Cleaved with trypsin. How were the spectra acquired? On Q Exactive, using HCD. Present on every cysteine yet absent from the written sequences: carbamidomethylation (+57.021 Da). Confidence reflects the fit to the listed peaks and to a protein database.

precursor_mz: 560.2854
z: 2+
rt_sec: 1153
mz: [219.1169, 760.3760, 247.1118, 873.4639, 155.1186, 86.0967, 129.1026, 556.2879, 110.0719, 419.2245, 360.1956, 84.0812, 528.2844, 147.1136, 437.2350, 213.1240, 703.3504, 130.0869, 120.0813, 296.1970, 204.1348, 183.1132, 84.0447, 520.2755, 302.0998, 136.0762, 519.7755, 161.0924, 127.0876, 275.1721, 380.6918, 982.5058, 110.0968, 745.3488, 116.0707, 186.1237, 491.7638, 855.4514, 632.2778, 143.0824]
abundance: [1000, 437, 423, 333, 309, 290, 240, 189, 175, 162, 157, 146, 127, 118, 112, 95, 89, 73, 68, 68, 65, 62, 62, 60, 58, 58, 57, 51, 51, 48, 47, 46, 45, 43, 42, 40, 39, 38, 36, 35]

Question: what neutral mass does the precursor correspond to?
The calculation (m/z − 1.00728) × 2 returns 1118.556 Da.

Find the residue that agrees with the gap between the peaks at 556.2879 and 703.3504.
Here the gap is 147.0625, a match for phenylalanine (F) with its residue mass of 147.0684.

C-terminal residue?
K = lysine.

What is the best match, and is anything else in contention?
M[+15.9949]VIGFHGSAGK
Confidence in the match: 0.99

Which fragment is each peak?
imm(K-NH3) at 84.0812, imm(L/I) at 86.0967, imm(H) at 110.0719, imm(F) at 120.0813, y1-H2O at 129.1026, y1-NH3 at 130.0869, y1 at 147.1136, b2-CH4SO at 183.1132, y2-H2O at 186.1237, y2 at 204.1348, a2 at 219.1169, b2 at 247.1118, y3 at 275.1721, b3-CH4SO at 296.1970, b3 at 360.1956, y8 2+ at 380.6918, y5 at 419.2245, y9 2+ at 437.2350, p-CH4SO 2+ at 528.2844, y6 at 556.2879, y7 at 703.3504, y8 at 760.3760, y9-H2O at 855.4514, y9 at 873.4639